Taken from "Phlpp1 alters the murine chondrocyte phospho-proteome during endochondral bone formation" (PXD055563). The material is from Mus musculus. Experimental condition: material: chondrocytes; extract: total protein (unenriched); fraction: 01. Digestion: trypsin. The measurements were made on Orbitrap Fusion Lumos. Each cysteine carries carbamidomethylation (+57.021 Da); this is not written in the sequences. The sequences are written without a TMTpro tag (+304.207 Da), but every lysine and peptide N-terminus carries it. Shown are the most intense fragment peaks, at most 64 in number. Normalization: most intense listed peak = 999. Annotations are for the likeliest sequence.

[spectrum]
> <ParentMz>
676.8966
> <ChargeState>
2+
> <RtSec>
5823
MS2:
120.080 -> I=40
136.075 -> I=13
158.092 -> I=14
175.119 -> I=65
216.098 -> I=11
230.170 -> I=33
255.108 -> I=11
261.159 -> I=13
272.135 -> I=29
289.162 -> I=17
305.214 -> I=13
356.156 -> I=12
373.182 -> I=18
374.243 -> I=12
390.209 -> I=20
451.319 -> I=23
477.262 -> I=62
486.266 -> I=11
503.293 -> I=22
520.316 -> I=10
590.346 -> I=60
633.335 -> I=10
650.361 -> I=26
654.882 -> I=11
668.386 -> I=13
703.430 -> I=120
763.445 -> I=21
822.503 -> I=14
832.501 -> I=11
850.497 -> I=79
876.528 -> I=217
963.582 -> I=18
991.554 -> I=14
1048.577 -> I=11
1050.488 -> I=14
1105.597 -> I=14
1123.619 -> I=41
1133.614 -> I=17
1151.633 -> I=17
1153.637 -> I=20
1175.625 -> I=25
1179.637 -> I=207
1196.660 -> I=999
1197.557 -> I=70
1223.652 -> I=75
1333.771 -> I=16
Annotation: y1 +R = 175.119, y2 +N = 289.162, y3 +T = 390.209, y4 +L = 503.293, y5 +F = 650.361, y6 +L = 763.445, y7 +L = 876.528, y8 +D = 991.554, b2 +GD = 477.262, b3 +L = 590.346, b4 +L = 703.430, b5 +F = 850.497, b6 +L = 963.582, y1-NH3 = 158.092, y2-NH3 = 272.135, y3-NH3 = 373.182, y4-NH3 = 486.266, y5-NH3 = 633.335, a5 = 822.503, parent-NH3(2+) = 668.386, internal-LLF = 374.243, F immonium = 120.080, tag ion = 305.214
Match: GDLLFLTNR
Est. probability: 0.99
Modifications: only the fixed ones
Elemental formula: C55[13C]7H102N14[15N]2O17
Precursor error: +0.2 ppm
Matched intensity: 35%
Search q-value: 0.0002
Protein match: Signal peptidase complex catalytic subunit SEC11A (Sec11a, Q9R0P6)
Protein's organism: Mus musculus
Residues the ladder does not order: none